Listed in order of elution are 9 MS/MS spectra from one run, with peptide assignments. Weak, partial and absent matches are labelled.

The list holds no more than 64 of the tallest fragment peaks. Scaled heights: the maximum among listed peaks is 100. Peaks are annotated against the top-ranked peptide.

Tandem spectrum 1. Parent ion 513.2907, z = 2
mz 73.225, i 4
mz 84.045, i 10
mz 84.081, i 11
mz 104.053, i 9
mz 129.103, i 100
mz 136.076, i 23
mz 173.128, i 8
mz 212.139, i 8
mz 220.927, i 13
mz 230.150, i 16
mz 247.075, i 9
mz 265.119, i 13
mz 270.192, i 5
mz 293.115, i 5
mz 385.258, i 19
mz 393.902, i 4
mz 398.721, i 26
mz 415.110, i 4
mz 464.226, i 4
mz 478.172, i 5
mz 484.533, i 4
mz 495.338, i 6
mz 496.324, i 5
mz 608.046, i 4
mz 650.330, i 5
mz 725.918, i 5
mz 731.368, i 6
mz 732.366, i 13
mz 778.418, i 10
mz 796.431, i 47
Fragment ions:
  796.431 y7
  398.721 y7^2
  230.150 b2
  129.103 y1-H2O
  778.418 y7-H2O
  212.139 b2-H2O
  464.226 internal PTQH
  650.330 internal PTQHSV
  84.045 imm Q-NH3
  84.081 imm K-NH3
Best candidate: TKPTQHSVK
Estimated confidence: 40%
Measured neutral mass: 1024.567 Da

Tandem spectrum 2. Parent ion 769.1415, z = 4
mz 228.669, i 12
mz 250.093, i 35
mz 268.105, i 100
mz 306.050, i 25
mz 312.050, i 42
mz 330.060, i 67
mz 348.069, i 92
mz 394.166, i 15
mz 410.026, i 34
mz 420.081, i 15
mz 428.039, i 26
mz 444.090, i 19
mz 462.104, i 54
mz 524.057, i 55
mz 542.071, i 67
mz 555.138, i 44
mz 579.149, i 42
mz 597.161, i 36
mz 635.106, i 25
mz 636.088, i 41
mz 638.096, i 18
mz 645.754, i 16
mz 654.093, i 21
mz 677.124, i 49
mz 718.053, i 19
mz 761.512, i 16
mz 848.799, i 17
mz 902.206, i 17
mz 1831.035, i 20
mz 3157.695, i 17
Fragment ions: none
Best candidate: none found
Measured neutral mass: 3072.537 Da

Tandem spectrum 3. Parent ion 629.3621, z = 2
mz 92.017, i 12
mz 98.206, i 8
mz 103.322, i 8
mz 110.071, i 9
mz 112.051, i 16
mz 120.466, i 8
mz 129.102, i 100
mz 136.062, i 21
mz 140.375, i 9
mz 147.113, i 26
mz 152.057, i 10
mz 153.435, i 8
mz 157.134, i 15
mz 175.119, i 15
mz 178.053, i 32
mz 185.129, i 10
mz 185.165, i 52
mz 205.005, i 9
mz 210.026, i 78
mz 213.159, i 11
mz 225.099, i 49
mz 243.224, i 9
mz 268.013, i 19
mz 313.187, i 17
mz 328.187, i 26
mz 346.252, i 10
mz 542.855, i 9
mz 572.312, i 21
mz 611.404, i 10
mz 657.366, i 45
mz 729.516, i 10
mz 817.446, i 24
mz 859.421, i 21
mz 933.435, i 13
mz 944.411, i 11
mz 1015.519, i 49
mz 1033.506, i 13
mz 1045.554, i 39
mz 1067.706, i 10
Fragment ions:
  147.113 y1
  817.446 y8
  1045.554 y10
  213.159 b2
  328.187 b3
  129.102 y1-H2O
  185.165 a2
Best candidate: VIDLNKQGGVSK
Estimated confidence: 65%
Measured neutral mass: 1256.710 Da

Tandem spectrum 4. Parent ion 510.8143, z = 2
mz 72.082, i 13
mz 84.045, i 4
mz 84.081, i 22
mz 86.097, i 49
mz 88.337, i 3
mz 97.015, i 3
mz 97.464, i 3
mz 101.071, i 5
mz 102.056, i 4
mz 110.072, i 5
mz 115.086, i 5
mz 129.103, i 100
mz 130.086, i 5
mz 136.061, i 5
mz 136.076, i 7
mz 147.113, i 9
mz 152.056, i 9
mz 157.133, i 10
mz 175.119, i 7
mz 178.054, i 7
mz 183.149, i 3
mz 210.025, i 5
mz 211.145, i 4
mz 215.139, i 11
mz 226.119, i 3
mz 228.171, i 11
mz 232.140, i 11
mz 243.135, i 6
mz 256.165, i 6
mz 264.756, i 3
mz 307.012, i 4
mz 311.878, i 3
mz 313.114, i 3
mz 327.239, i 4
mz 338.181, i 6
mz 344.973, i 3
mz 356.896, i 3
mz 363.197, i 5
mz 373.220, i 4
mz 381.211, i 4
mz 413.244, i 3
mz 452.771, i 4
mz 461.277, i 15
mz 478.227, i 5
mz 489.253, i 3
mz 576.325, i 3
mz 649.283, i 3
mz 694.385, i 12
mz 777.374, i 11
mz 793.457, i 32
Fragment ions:
  147.113 y1
  381.211 y3
  694.385 y6
  793.457 y7
  461.277 y8^2
  228.171 b2
  327.239 b3
  129.103 y1-H2O
  130.086 y1-NH3
  452.771 y8-NH3^2
  211.145 b2-NH3
  72.082 imm V
  84.081 imm K-NH3
  136.076 imm Y
Best candidate: VKVANKYAK
Estimated confidence: 80%
Measured neutral mass: 1019.614 Da

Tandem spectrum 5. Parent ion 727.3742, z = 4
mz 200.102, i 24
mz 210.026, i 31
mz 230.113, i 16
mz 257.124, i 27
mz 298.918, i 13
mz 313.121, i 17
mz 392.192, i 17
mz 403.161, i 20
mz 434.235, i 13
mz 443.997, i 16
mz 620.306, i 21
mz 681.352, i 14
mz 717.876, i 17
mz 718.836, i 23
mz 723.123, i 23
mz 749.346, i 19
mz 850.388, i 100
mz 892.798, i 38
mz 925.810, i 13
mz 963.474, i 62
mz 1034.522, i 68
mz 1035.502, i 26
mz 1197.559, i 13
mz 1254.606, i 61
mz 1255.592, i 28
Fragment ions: none
Best candidate: no confident match
Measured neutral mass: 2905.468 Da
A peptide near this m/z would explain some peaks: AQGYAITEADASTR/2 at m/z 727.35, with b2 200.102, b3 257.124, y4 434.235, y7 749.346, y8 850.388, y9 963.474

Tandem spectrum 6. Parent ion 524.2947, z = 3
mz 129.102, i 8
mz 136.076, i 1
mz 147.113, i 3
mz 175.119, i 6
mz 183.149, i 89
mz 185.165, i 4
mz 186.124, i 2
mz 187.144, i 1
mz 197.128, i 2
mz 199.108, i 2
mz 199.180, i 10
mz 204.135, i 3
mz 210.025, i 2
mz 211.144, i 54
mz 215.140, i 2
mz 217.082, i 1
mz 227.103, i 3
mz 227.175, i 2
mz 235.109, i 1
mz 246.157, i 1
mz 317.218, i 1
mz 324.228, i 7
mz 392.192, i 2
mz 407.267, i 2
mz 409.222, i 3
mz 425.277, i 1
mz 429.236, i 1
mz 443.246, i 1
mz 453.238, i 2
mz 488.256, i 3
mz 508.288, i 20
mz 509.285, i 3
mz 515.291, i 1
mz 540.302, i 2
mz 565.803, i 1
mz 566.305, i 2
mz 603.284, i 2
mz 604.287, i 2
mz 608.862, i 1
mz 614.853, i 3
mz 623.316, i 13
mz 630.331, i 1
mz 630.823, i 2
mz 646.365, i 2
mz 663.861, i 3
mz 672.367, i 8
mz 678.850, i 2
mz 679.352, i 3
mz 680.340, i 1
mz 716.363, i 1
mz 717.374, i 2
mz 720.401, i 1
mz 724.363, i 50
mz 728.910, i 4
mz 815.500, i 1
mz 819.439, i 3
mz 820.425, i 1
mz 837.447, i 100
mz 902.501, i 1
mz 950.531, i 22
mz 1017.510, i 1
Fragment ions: none
Best candidate: unidentified
Measured neutral mass: 1569.862 Da
A peptide near this m/z would explain some peaks: PIITDVYAR/2 at m/z 524.30, with y1 175.119, b2 211.144, y2 246.157, b3 324.228, y3 409.222, b4 425.277, y4 508.288, b5 540.302, y5 623.316, y6 724.363, y7 837.447, y8 950.531

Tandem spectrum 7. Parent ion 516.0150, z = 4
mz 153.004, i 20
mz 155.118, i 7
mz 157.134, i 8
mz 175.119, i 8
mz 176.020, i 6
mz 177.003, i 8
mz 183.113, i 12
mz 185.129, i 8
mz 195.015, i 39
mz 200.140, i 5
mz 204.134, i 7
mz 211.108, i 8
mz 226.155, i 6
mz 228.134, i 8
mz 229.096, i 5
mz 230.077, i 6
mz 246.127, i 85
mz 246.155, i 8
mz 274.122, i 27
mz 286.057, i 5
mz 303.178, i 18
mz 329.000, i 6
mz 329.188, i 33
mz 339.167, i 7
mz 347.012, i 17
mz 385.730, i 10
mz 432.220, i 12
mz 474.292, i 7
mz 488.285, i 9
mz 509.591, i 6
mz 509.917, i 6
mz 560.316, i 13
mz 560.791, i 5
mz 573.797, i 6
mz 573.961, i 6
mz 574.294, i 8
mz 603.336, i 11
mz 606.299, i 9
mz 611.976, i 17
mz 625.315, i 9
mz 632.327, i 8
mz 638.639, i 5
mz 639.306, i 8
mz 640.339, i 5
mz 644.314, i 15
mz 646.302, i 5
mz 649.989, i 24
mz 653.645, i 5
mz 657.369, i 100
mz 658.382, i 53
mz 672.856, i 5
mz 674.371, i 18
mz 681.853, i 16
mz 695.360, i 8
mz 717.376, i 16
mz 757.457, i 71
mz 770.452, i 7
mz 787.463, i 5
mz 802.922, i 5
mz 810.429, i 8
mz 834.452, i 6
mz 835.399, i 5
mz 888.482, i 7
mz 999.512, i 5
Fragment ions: none
Best candidate: unknown
Measured neutral mass: 2060.031 Da

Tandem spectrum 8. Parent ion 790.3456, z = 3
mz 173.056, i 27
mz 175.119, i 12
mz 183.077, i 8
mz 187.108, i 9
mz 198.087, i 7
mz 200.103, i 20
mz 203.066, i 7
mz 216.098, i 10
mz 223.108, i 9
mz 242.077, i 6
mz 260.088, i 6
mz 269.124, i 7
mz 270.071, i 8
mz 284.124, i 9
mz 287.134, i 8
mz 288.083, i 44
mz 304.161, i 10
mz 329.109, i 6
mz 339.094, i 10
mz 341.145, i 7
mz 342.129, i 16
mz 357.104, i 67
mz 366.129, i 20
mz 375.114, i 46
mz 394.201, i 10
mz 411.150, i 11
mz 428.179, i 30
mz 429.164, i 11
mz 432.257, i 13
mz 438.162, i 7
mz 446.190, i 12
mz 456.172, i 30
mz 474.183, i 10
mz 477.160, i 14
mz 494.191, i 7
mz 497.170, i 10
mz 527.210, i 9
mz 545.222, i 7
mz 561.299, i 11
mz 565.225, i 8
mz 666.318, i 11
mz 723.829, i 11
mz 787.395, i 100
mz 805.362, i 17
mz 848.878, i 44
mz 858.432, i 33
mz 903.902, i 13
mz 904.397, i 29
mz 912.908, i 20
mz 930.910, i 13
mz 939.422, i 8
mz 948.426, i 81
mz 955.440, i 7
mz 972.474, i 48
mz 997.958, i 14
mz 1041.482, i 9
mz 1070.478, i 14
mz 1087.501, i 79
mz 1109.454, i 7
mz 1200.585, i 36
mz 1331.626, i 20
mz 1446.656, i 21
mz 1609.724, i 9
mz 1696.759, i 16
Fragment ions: none
Best candidate: unassigned
Measured neutral mass: 2368.015 Da

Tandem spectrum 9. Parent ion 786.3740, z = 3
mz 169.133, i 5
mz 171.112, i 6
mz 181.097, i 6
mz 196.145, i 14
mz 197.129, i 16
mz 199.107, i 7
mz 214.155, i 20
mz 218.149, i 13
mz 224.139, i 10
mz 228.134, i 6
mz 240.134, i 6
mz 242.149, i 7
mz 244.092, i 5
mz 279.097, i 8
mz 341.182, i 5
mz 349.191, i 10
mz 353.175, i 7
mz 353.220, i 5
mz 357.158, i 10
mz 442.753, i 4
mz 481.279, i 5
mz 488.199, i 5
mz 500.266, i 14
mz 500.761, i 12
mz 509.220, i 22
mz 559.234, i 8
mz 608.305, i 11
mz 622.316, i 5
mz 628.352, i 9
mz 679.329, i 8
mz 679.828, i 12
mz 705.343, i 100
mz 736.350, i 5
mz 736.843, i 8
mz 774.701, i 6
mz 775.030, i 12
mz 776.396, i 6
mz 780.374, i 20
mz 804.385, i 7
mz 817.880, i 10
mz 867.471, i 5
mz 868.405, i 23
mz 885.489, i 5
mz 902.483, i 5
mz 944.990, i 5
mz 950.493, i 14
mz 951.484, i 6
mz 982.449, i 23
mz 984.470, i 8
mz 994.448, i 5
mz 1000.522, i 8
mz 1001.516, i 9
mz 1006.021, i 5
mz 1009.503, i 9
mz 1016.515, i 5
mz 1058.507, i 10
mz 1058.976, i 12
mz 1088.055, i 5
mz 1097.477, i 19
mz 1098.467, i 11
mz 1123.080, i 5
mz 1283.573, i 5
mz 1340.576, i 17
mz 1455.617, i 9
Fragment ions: none
Best candidate: no peptide assigned
Measured neutral mass: 2356.100 Da

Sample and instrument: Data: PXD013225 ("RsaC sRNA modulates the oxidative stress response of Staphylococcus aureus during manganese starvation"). The origin of the sample is Staphylococcus aureus. The study examines how the atypical small RNA RsaC of Staphylococcus aureus controls the oxidative stress response, manganese import and nutritional immunity. Label-free proteomics compared cytoplasmic proteins of tested strains grown for 6 h in BHI or in manganese-depleted (chelex-treated) BHI with or without added MnCl2. Experimental condition: material: cytoplasmic proteins; method: label-free nanoLC-MS/MS. The digesting enzyme was trypsin.